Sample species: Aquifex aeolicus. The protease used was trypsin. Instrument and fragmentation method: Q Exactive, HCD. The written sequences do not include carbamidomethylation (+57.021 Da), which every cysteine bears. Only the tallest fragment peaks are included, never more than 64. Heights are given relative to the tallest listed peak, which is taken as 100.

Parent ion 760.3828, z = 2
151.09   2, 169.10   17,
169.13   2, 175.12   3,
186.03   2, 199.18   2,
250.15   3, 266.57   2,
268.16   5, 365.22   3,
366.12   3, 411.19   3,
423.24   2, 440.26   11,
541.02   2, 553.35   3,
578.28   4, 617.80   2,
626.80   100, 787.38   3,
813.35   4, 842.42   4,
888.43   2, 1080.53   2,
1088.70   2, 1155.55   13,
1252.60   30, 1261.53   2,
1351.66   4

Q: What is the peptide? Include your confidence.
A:
  APVPPTDCEIPPAR	confident, 99%

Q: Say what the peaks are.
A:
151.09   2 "b2-H2O", 169.10   17 "b2",
169.13   2 "n/a", 175.12   3 "y1",
186.03   2 "n/a", 199.18   2 "n/a",
250.15   3 "b3-H2O", 266.57   2 "n/a",
268.16   5 "b3", 365.22   3 "b4",
366.12   3 "n/a", 411.19   3 "internal-PPTD",
423.24   2 "y4-NH3", 440.26   11 "y4",
541.02   2 "n/a", 553.35   3 "y5",
578.28   4 "y10 2+", 617.80   2 "y11-H2O 2+",
626.80   100 "y11 2+", 787.38   3 "n/a",
813.35   4 "n/a", 842.42   4 "y7",
888.43   2 "n/a", 1080.53   2 "n/a",
1088.70   2 "n/a", 1155.55   13 "y10",
1252.60   30 "y11", 1261.53   2 "n/a",
1351.66   4 "y12"

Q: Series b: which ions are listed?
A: b2, b3 and b4.

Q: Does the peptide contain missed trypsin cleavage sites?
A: It has none.

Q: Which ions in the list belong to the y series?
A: y1, y4, y5, y7, y10, y11 and y12.

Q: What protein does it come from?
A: Ferredoxin oxidoreductase alpha subunit (forA2, O67229), residues 211 to 224.